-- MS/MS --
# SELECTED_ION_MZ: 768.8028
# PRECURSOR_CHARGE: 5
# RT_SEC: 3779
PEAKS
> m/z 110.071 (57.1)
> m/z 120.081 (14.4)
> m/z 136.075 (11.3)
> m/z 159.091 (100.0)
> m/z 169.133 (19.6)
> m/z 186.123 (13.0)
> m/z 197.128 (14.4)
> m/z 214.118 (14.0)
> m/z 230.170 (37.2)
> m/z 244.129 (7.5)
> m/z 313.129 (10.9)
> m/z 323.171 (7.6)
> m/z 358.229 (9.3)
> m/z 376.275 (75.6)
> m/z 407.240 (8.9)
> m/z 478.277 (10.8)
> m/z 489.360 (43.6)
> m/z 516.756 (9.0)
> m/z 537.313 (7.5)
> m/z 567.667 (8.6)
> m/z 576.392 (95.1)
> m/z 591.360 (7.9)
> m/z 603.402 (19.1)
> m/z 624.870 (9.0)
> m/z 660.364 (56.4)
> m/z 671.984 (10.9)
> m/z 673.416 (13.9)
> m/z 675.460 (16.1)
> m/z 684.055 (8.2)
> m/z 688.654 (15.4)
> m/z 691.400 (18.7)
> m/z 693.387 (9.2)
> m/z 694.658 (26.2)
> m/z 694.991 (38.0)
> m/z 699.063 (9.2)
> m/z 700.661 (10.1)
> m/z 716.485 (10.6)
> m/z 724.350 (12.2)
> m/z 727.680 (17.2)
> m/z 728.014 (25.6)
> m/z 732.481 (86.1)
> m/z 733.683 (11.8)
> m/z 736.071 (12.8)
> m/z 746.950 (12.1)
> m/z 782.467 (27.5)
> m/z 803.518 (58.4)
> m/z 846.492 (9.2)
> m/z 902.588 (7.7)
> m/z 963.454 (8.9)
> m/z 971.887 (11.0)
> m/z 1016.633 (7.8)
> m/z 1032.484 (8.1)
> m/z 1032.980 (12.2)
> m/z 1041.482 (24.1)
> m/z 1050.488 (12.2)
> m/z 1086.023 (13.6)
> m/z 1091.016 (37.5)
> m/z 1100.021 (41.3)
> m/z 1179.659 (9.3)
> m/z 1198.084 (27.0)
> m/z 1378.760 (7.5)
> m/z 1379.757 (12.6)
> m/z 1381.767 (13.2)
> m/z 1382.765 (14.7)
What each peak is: 376.275 [y1]; 489.360 [y2]; 576.392 [y3]; 675.460 [y4]; 732.481 [y5]; 803.518 [y6]; 902.588 [y7]; 1016.633 [y8]; 407.240 [b4]; 478.277 [b5]; 591.360 [b6]; 516.756 [b10++]; 963.454 [b18++]; 1050.488 [b20++]; 700.661 [b20+++]; 1100.021 [b21++]; 733.683 [b21+++]; 1198.084 [b23++]; 358.229 [y5-NH3++]; 1041.482 [b20-H2O++]; 1091.016 [b21-H2O++]; 169.133 [int. VP-CO]; 186.123 [int. VN-CO]; 197.128 [int. VP]; 214.118 [int. VN]; 244.129 [int. SGV]; 110.071 [H immonium]; 159.091 [W immonium]; 230.170 [cleaved tag]
Peptide call: LGVHALSC[+57.0215]HGWVLGEHGDSSVPVWSGVNVAGVSLK[+229.1629]
Estimated confidence: fairly high
Elemental formula: C169[13C]4H268N47[15N]O49S
Theoretical neutral mass: 3838.9780 Da
Bond coverage: 16 of 34
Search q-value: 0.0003
Protein: L-lactate dehydrogenase A chain (Ldha, P06151)
Protein positions: 178-212
Measured neutral mass: 3838.978 Da
Order not shown by the fragments: L1-H4, S7-G10, W11-D18, P22-V23, W24-V27

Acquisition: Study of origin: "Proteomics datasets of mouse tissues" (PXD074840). Species of origin: Mus musculus. Experimental condition: strain: C57BL/6N; sex: male and female mixed in TMT set. Cleaved with trypsin. Mass spectrometer: Orbitrap Exploris 240. Fragmentation method: HCD.